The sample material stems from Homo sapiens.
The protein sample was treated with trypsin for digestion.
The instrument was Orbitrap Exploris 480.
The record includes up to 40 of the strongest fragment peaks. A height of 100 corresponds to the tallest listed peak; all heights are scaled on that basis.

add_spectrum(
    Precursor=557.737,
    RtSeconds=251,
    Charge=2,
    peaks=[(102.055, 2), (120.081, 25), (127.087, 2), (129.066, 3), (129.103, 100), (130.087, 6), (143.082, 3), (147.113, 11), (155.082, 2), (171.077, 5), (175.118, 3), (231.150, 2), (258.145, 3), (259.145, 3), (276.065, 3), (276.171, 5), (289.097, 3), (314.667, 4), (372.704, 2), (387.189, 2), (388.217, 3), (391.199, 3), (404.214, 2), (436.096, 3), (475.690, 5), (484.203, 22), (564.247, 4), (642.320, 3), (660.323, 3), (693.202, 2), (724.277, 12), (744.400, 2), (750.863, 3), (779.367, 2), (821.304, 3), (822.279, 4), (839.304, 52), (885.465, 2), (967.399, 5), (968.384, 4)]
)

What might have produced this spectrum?
FKDC[+57.0215]C[+57.0215]QEK
P(correct): 0.99

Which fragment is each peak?
y1-H2O+: 129.103
immonium F: 120.081
y7++: 484.203
y5+: 724.277
y1+: 147.113
y1-NH3+: 130.087
y7-NH3++: 475.690
y7+: 967.399
b2+: 276.171
y4+: 564.247
y2-H2O+: 258.145
b6-H2O+: 821.304
b2-NH3+: 259.145
b3+: 391.199
C[+57.0215]Q internal: 289.097
DC[+57.0215]C[+57.0215] internal: 436.096
DC[+57.0215] internal: 276.065
immonium E: 102.055
y3-NH3+: 387.189
y3+: 404.214

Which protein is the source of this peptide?
Vitamin D-binding protein (GC, Q3MHN5, Bos taurus), residues 295 to 302.

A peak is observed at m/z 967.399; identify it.
m/z 967.399: y7+, the last 7 residues (KDCCQEK), charge 1+.

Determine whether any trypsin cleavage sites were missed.
The count is 1, after K2.

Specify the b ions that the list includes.
b2 and b3.